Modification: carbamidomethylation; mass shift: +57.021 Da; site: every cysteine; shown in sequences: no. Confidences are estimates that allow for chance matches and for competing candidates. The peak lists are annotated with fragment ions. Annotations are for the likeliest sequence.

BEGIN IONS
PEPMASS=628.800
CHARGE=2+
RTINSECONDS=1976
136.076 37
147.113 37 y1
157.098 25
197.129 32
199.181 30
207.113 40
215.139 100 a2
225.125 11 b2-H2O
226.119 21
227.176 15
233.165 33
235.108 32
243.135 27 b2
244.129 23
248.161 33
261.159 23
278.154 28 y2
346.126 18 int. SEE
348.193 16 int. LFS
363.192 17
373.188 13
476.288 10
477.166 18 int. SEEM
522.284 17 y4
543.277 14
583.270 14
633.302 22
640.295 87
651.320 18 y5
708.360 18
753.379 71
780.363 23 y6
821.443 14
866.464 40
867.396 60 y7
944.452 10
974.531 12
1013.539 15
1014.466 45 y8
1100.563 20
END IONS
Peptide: ELFSEEMIMK
Posterior probability: 99%
Elemental formula: C55H89N11O18S2
Bonds covered: 7 of 9
Neutral mass: 1255.585 Da
Order taken from the database: E1-L2, M7-I8

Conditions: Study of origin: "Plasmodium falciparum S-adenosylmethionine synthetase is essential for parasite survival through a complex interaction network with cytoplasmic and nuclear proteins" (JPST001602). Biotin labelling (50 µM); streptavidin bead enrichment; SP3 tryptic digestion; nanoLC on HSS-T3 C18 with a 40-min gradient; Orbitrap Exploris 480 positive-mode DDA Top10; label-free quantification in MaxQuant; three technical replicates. Conditions of this sample: organism: Plasmodium falciparum; strain: NF54; extract: streptavidin pull-down of biotinylated proteins; method: nanoLC-MS/MS Orbitrap Exploris 480 DDA positive mode. Proteins were digested with trypsin. The technique used to fragment the peptides was HCD.